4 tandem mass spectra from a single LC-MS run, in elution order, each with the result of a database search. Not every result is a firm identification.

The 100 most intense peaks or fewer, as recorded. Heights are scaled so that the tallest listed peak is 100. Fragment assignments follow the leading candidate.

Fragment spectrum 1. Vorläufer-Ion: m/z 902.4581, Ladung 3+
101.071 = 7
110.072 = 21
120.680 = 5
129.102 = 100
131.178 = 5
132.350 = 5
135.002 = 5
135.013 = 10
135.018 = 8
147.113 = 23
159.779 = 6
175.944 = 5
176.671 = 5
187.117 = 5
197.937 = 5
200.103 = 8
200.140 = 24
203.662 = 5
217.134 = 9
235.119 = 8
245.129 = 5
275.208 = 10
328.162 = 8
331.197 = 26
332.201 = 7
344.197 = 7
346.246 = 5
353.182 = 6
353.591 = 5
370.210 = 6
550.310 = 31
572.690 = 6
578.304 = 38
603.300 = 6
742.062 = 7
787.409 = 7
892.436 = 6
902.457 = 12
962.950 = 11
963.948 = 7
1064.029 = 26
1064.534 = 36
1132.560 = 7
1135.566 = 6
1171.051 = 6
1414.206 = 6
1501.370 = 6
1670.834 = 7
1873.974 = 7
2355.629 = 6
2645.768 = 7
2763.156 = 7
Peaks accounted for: 147.113 y1 +K; 275.208 y2 +K; 346.246 y3 +A; 892.436 y15(2+); 1064.029 y18(2+) +PFV; 1132.560 y19(2+) +H; 370.210 b4; 578.304 b6 +AH; 962.950 b17(2+); 129.102 y1-H2O; 353.182 b4-NH3; 1171.051 b21-H2O(2+); 550.310 a6; 328.162 internal GAQA; 344.197 internal PFV; 101.071 immonium Q; 110.072 immonium H; 1064.534 y18(2+) M+1
Match: LGAQAHPFVVDC[+57.0215]SQREEIYSAAKK picked at isotope +1
Posterior probability: 0.90
Theoretical neutral mass: 2703.3439 Da
Neutral mass: 2704.352 Da (M+1 peak)
Order not fixed by the main ion series: L1-Q4, P7-V9, V10-E17, I18-A21

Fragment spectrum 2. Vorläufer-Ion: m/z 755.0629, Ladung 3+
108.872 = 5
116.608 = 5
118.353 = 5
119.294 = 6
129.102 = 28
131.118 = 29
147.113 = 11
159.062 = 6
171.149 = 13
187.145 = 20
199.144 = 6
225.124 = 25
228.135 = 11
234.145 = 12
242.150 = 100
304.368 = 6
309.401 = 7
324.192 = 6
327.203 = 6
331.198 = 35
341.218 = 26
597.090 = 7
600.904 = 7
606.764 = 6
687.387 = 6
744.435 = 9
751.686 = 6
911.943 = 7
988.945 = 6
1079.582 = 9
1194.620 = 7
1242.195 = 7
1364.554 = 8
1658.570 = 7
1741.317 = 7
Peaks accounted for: 147.113 y1 +K; 234.145 y2 +S; 331.198 y3 +P; 744.435 y7; 1079.582 y10 +TYA; 1194.620 y11 +D; 911.943 y17(2+); 242.150 b2 +LQ; 341.218 b3 +V; 129.102 y1-H2O; 225.124 b2-NH3; 324.192 b3-NH3; 171.149 internal VV-CO; 199.144 internal VV; 228.135 internal QV; 327.203 internal QVV
Match: LQVVLNESNADTYAGRSLPSK picked at isotope +1
Posterior probability: 0.90
Theoretical neutral mass: 2261.1652 Da
Neutral mass: 2262.167 Da (M+1 peak)
Order not fixed by the main ion series: L1-Q2, L5-A10, T12-A14, G15-L18

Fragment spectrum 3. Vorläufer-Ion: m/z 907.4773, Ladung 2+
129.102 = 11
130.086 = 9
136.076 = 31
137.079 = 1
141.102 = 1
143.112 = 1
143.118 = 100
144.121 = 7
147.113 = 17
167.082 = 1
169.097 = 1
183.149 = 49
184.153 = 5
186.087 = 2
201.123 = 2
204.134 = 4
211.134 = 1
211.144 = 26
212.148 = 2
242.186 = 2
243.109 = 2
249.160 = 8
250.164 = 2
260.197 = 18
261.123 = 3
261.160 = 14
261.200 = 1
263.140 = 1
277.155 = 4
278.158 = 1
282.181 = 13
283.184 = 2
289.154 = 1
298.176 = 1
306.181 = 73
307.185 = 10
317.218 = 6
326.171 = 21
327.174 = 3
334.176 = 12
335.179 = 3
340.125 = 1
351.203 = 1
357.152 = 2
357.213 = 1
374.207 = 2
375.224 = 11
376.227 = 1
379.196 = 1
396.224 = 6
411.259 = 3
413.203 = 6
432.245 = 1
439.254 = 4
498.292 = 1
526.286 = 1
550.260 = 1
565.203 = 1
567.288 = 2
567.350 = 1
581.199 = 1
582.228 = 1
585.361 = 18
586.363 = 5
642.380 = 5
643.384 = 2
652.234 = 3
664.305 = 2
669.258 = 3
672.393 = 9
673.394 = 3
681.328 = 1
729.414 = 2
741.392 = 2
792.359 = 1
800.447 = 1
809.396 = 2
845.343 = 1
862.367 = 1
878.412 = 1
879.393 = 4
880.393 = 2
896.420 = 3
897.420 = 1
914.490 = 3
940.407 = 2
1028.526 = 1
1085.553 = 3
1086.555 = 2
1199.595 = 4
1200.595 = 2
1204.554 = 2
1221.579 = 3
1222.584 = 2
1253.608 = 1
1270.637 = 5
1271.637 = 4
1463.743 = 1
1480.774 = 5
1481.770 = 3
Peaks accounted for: 147.113 y1 +K; 260.197 y2 +I; 375.224 y3 +D; 585.361 y5 +PI; 672.393 y6 +S; 800.447 y7 +Q; 914.490 y8 +N; 1085.553 y10 +GN; 1199.595 y11 +N; 1270.637 y12 +A; 1480.774 y14 +PI; 334.176 b2 +[+57.0215]-LY; 129.102 y1-H2O; 130.086 y1-NH3; 242.186 y2-H2O; 357.213 y3-H2O; 567.350 y5-H2O; 1253.608 y12-NH3; 1463.743 y14-NH3; 143.118 a1; 306.181 a2; 183.149 internal PI-CO; 186.087 internal AN; 211.144 internal PI; 243.109 internal NQ; 261.123 internal YP; 282.181 internal PIA; 298.176 internal SPI; 326.171 internal PID; 357.152 internal NNQ; 374.207 internal YPI; 396.224 internal PIAN; 413.203 internal SPID; 439.254 internal PIDI; 567.288 internal PIANGN; 136.076 immonium Y; 137.079 immonium Y M+1; 144.121 a1 M+1; 184.153 internal PI-CO M+1; 212.148 internal PI M+1; 261.200 y2 M+1; 283.184 internal PIA M+1; 307.185 a2 M+1; 327.174 internal PID M+1; 335.179 b2 M+1; 376.227 y3 M+1; 586.363 y5 M+1; 673.394 y6 M+1; 1086.555 y10 M+1; 1200.595 y11 M+1; 1271.637 y12 M+1; 1481.770 y14 M+1
Match: [+57.0215]-LYPIANGNNQSPIDIK
Posterior probability: 0.75
Neutral mass: 1812.940 Da

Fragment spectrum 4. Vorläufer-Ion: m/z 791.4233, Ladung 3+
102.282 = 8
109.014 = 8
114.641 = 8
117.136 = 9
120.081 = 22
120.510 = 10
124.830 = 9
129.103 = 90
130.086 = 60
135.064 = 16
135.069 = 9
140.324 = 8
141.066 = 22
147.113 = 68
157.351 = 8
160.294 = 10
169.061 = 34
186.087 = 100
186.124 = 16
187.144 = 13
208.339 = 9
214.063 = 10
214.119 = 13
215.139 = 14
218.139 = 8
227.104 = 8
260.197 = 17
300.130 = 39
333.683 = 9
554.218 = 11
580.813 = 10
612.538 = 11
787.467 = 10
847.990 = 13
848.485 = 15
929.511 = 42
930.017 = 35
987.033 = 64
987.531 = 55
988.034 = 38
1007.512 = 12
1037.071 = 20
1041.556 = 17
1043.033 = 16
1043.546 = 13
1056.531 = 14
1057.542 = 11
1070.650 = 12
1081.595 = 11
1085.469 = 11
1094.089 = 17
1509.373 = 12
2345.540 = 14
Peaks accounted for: 147.113 y1 +K; 260.197 y2 +I; 847.990 y15(2+); 929.511 y16(2+) +Y; 987.033 y17(2+) +D; 186.087 b2 +AN; 300.130 b3 +N; 1056.531 b19(2+); 129.103 y1-H2O; 130.086 y1-NH3; 169.061 b2-NH3; 186.124 internal NV-CO; 214.119 internal NV; 848.485 y15(2+) M+1; 930.017 y16(2+) M+1; 987.531 y17(2+) M+1; 988.034 y17(2+) M+2
Match: ANNVDYTVHSVRRALENTAIK picked at isotope +1
Posterior probability: 0.90
Theoretical neutral mass: 2370.2404 Da
Neutral mass: 2371.248 Da (M+1 peak)
Order not fixed by the main ion series: A1-N2, T7-A19

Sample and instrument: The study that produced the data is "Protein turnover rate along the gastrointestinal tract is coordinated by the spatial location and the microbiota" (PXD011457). The sample originates from Mus musculus. Sample details: fraction: SAX fraction pH 11. Digested with trypsin. Precursors were fragmented using HCD.